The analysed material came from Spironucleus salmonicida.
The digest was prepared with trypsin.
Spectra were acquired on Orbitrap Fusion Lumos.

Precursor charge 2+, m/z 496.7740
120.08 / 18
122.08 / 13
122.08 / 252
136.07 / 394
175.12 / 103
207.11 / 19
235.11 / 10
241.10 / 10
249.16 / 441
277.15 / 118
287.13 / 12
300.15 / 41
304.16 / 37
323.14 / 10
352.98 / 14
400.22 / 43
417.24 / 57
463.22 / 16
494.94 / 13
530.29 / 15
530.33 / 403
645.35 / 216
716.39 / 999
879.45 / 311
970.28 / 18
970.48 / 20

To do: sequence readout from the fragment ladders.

For precursor m/z 496.7740 and charge 2+: neutral mass 991.533 Da.

y series, read from the C-terminus, beginning at water plus a proton (19.018):
y1 175.12: +156.10 = R
y2 304.16: +129.04 = E
y3 417.24: +113.08 = L/I
y4 530.33: +113.09 = L/I
y5 645.35: +115.02 = D
y6 716.39: +71.04 = A
y7 879.45: +163.06 = Y
Step from the final y ion to the whole peptide (MH+): 113.09 = L/I

b series | from N-terminus | start H+ (1.007):
b2 277.15: +276.14 = a gap (could be L/I + Y, in either order)
b(n) 463.22: +186.07 = a gap (could be W, or A + D, or E + G, in either order)

LYADILER, calculated mass 991.534 Da, is the peptide that was matched. The mass differences alone cannot distinguish L from I.

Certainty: 99%
Interpreted peaks:
- 175.12: y1 +R
- 304.16: y2 +E
- 417.24: y3 +L
- 530.33: y4 +I
- 645.35: y5 +D
- 716.39: y6 +A
- 879.45: y7 +Y
- 277.15: b2 +LY
- 463.22: b4 +AD
- 287.13: y2-NH3
- 400.22: y3-NH3
- 249.16: a2
- 207.11: int. YA-CO
- 235.11: int. YA
- 300.15: int. ADI
- 136.07: imm. Y